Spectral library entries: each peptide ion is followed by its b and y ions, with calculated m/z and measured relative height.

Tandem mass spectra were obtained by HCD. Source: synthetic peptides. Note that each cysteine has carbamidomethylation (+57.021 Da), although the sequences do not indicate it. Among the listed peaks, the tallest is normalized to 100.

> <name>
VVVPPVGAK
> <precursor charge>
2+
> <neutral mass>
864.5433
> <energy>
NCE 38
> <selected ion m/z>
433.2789
Product m/z	I	Annotation
147.113	5	y1
199.144	56	b2
218.150	2	y2
236.150	2	y5^2
275.171	18	y3
284.676	14	y6^2
298.213	1	b3
374.240	7	y4
471.293	50	y5
568.345	100	y6
667.414	13	y7
766.482	1	y8

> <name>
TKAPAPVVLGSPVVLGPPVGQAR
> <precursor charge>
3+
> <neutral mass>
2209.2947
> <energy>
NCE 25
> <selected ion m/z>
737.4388
Product m/z	I	Annotation
175.119	4	y1
230.150	5	b2
301.187	2	b3
314.182	2	y6^2
362.709	79	y7^2
382.737	2	b8^2
391.219	10	y8^2
431.236	2	y4
447.761	8	y9^2
467.790	2	b10^2
469.277	5	b5
497.296	4	y10^2
511.306	3	b11^2
559.832	4	b12^2
566.330	2	b6
595.356	21	y12^2
609.366	13	b13^2
627.357	18	y6
658.900	23	b14^2
665.398	5	b7
715.443	18	b15^2
724.410	100	y7
743.953	16	b16^2
764.466	7	b8
781.432	96	y8
877.551	6	b9
894.516	28	y9
934.572	3	b10
993.584	9	y10
1021.604	11	b11
1189.705	6	y12
1217.725	7	b13
1316.794	8	b14
1429.878	3	b15
1486.899	10	b16

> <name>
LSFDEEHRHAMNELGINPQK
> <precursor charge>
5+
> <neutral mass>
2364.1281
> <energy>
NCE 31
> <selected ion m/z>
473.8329
Product m/z	I	Annotation
147.113	23	y1
186.616	11	y3^2
201.123	23	b2
243.637	3	y4^2
275.171	9	y2
372.224	71	y3
451.231	3	y12^3
486.267	35	y4
489.886	5	b12^3
532.900	6	b13^3
576.265	9	b9^2
599.351	4	y5
611.784	7	b10^2
656.373	24	y6
677.304	7	b11^2
734.325	32	b12^2
751.355	4	y19^3
798.847	100	b13^2
855.389	4	b14^2
883.899	23	b15^2
1014.464	2	b8

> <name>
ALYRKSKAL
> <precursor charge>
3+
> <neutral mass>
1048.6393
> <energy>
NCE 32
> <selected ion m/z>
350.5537
Product m/z	I	Annotation
132.102	36	y1
185.128	10	b2
203.139	29	y2
331.234	5	y3
351.735	5	y6^2
418.266	3	y4
424.261	34	b7^2
433.266	100	y7^2
489.808	32	y8^2
504.293	2	b4
546.361	5	y5
632.388	4	b5
702.462	4	y6
719.420	4	b6
847.515	4	b7
865.525	14	y7

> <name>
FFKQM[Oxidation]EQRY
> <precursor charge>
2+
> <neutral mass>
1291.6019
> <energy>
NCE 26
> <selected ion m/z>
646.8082
Product m/z	I	Annotation
295.144	13	b2
338.182	12	y2
423.239	7	b3
466.241	25	y3
499.740	100	y7^2
551.298	13	b4
556.271	21	b8^2
573.274	39	y8^2
595.283	12	y4
698.333	5	b5
742.319	28	y5
827.376	10	b6
870.377	58	y6
998.472	34	y7

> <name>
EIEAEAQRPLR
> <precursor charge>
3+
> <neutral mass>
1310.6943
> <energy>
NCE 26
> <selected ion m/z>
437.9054
Product m/z	I	Annotation
175.119	2	y1
243.134	2	b2
271.182	3	y4^2
335.211	5	y5^2
370.730	27	y6^2
372.177	1	b3
385.256	4	y3
435.251	29	y7^2
470.770	66	y8^2
535.291	100	y9^2
591.833	3	y10^2

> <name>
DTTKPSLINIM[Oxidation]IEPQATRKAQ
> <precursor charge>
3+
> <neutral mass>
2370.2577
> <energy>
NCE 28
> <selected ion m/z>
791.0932
Product m/z	I	Annotation
147.076	11	y1
217.082	5	b2
218.114	4	y2
302.182	1	y5^2
318.130	2	b3
337.701	1	y6^2
346.208	4	y3
428.742	1	b8^2
446.225	6	b4
450.257	47	y8^2
485.764	15	b9^2
502.310	3	y4
514.778	7	y9^2
542.306	16	b10^2
571.320	4	y10^2
603.357	5	y5
615.824	12	b11^2
644.838	7	y11^2
674.394	10	y6
701.380	5	y12^2
736.887	1	b13^2
743.393	10	b7
758.401	7	y13^2
785.413	23	b14^2
802.453	5	y7
814.943	5	y14^2
856.477	12	b8
871.485	1	y15^2
899.506	100	y8
915.001	4	y16^2
963.527	72	y17^2
970.520	24	b9
1013.536	1	b18^2
1027.575	6	y18^2
1028.548	23	y9
1078.099	3	y19^2
1083.604	9	b10
1141.632	12	y10
1230.640	5	b11
1288.668	6	y11

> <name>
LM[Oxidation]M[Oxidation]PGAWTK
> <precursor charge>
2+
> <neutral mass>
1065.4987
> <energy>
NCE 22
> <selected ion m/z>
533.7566
Product m/z	I	Annotation
147.113	8	y1
248.160	12	y2
261.127	68	b2
403.697	8	y7^2
408.162	39	b3
434.240	9	y3
477.215	51	y8^2
505.277	3	y4
562.298	3	y5
633.273	7	b6
659.351	89	y6
806.387	100	y7
819.353	8	b7
920.400	5	b8
953.422	6	y8

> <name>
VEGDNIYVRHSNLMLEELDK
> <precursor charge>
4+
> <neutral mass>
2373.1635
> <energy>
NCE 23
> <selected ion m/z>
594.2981
Product m/z	I	Annotation
147.113	6	y1
229.118	26	b2
373.700	2	y6^2
439.220	2	y7^2
462.225	3	b12^3
499.920	14	b13^3
504.266	3	y4
515.210	2	b5
543.600	6	b14^3
582.966	3	y14^3
633.309	9	y5
635.812	2	b11^2
716.025	100	y18^3
746.393	22	y6
749.376	16	b13^2
759.039	51	y19^3
792.414	8	y13^2
877.434	7	y7

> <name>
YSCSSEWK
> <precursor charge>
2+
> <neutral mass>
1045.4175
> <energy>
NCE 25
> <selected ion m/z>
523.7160
Product m/z	I	Annotation
147.113	26	y1
251.103	57	b2
333.192	26	y2
398.668	33	y6^2
442.184	13	y7^2
462.235	6	y3
549.267	17	y4
636.299	42	y5
796.329	100	y6
883.361	82	y7

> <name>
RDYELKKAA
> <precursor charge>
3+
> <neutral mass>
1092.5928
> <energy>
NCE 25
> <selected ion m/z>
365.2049
Product m/z	I	Annotation
265.687	76	y5^2
272.135	38	b2
289.187	20	y3
411.740	21	y7^2
417.282	47	y4
435.199	56	b3
467.261	17	b7^2
502.780	19	b8^2
530.366	20	y5
564.241	100	b4
805.420	14	b6

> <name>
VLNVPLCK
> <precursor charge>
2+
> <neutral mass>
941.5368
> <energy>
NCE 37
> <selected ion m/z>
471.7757
Product m/z	I	Annotation
147.113	4	y1
213.160	23	b2
259.144	2	y4^2
307.143	74	y2
327.203	16	b3
420.228	12	y3
426.271	2	b4
517.280	100	y4
616.349	10	y5
730.392	9	y6
843.476	3	y7